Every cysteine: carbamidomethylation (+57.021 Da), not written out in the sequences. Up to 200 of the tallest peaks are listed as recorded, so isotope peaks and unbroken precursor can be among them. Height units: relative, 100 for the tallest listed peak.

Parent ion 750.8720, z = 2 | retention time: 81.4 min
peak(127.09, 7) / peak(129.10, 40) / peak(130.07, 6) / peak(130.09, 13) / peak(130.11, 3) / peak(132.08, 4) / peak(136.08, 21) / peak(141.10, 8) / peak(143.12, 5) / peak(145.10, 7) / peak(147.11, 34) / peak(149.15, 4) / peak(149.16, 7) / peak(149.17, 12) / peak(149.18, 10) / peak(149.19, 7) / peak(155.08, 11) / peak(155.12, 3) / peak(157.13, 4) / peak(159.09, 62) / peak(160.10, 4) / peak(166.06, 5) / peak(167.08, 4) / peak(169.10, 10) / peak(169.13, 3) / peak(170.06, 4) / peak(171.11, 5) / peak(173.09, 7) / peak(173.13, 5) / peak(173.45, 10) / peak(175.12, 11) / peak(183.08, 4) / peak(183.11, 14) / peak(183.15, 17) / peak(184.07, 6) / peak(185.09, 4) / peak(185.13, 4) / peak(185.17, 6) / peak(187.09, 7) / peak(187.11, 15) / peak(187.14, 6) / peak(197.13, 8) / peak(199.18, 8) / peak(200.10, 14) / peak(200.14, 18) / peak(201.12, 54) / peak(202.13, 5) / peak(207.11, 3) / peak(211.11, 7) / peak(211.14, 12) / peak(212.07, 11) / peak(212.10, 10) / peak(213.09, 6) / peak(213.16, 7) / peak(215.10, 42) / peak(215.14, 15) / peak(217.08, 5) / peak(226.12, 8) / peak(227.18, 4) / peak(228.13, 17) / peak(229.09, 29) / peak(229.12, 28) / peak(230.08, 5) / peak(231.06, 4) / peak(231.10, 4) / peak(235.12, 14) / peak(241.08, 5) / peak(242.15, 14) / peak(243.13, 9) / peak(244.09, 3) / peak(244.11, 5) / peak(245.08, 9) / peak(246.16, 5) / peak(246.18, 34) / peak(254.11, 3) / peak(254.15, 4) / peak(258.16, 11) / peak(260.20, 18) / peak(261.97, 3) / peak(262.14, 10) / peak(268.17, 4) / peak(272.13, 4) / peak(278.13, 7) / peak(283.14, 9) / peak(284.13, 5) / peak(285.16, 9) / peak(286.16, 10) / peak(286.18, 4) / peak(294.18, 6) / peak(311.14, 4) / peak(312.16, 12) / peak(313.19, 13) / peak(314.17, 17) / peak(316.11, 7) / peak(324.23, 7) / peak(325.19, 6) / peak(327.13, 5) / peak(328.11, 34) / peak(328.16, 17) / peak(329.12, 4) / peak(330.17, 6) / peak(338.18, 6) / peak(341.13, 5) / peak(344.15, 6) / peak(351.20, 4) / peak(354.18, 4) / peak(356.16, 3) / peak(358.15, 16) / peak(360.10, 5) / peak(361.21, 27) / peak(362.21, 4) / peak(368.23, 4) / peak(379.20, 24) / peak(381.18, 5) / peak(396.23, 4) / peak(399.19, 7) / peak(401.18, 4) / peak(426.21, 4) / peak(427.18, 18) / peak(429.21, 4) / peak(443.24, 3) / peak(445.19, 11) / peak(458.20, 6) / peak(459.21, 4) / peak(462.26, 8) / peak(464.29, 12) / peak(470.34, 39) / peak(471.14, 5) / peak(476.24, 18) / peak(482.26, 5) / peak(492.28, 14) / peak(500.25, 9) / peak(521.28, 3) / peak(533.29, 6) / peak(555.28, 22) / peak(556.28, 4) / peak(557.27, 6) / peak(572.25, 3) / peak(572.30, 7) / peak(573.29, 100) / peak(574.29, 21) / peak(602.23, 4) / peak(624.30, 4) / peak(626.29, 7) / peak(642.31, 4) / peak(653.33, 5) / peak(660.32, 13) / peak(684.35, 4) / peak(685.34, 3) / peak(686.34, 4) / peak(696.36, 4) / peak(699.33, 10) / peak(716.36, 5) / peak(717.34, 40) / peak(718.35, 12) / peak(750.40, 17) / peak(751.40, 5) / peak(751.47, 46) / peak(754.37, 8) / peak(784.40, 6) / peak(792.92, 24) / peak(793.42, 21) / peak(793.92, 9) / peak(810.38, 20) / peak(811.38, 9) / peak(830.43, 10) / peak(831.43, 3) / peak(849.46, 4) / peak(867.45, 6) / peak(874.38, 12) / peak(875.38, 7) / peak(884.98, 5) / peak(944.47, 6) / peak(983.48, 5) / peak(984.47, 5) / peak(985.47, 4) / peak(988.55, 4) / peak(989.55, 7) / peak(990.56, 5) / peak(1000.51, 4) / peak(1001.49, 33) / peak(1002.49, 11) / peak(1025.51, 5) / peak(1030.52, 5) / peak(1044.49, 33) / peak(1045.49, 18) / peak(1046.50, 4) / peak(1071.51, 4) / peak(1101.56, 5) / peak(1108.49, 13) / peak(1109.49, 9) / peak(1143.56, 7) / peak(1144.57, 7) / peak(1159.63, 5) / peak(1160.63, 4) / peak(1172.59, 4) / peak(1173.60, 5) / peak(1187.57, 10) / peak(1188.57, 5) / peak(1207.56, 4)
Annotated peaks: 147.11 is y1 +K, 246.18 is y2 +V, 361.21 is y3 +D, 476.24 is y4 +N[+0.9840], 573.29 is y5 +P, 660.32 is y6 +S, 717.34 is y7 +G, 830.43 is y8 +I, 944.47 is y9 +N, 1001.49 is y10 +G, 1187.57 is y11 +W, 215.10 is b2 +VD, 314.17 is b3 +V, 500.25 is b4 +W, 557.27 is b5 +G, 784.40 is b7 +NI, 1025.51 is b10 +GSP, 129.10 is y1-H2O, 130.09 is y1-NH3, 555.28 is y5-H2O, 642.31 is y6-H2O, 699.33 is y7-H2O, 983.48 is y10-H2O, 984.47 is y10-NH3, 187.11 is a2, 286.18 is a3, 285.16 is GNI internal, 328.11 is PN[+0.9840]D internal, 358.15 is WGN internal, 401.18 is DVW internal, 427.18 is PN[+0.9840]DV internal, 458.20 is DVWG internal, 159.09 is imm(W), 130.11 is y1-H2O isotope, 160.10 is imm(W) isotope, 329.12 is PN[+0.9840]D internal isotope, 362.21 is y3 isotope, 459.21 is DVWG internal isotope, 556.28 is y5-H2O isotope, 574.29 is y5 isotope, 718.35 is y7 isotope, 831.43 is y8 isotope, 985.47 is y10-NH3 isotope, 1002.49 is y10 isotope, 1188.57 is y11 isotope
Proposed sequence: VDVWGNIGSPN[+0.9840]DVK [99%]
PTMs: deamidation on N11
Chemical formula: C66H101N17O23
Precursor error: +2.5 ppm
Share of listed intensity explained: 36%
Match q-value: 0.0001
Precursor neutral mass: 1499.729 Da
Residues whose order the peaks leave open: V1-D2

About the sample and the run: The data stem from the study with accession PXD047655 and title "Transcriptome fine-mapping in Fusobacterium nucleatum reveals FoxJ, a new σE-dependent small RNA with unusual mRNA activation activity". Derived from Fusobacterium nucleatum subsp. nucleatum ATCC 23726. Experimental condition: strain: ATCC 23726; material: cells; genome: NZ_CP028109.1. The peptides come from proteins digested with trypsin. Run on Orbitrap Fusion, fragmented with HCD.